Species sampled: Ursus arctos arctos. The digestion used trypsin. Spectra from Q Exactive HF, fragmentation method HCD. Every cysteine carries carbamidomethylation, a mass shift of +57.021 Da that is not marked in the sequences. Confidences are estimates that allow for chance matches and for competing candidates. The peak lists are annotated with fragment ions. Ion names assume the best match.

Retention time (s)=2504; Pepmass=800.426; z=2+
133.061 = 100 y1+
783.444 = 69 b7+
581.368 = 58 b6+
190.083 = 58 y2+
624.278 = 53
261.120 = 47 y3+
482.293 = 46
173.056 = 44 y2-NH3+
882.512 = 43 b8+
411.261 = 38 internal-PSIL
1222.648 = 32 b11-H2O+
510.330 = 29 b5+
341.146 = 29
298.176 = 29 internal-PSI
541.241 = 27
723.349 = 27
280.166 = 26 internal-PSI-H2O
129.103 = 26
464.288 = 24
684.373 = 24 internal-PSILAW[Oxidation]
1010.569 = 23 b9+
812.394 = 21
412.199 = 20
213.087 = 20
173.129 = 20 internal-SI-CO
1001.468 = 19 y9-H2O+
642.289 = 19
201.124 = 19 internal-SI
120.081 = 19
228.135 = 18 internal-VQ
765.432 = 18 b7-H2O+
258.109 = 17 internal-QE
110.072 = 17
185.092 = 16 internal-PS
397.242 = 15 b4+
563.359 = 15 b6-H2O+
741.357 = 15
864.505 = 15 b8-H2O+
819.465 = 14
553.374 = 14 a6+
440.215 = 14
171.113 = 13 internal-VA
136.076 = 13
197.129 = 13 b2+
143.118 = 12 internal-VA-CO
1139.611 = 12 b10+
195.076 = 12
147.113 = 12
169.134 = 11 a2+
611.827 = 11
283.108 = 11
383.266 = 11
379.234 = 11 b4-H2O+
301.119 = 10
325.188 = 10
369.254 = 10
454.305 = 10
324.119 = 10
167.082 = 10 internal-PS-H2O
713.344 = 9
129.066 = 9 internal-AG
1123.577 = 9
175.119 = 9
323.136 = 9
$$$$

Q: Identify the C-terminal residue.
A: Asparagine (N)

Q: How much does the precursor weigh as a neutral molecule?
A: Neutral mass = 2 × (m/z − 1.00728) = 1598.837 Da.

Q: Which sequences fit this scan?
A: VPSILAW[Oxidation]VQETVAGN
Match confidence: 90%

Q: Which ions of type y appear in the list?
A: y1, y2 and y3.

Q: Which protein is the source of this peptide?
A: Haptoglobin (A0A452S2W8, Ursus americanus), residues 332 to 346; it is shared, with other genes numbering 1.

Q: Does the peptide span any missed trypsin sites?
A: Zero missed sites.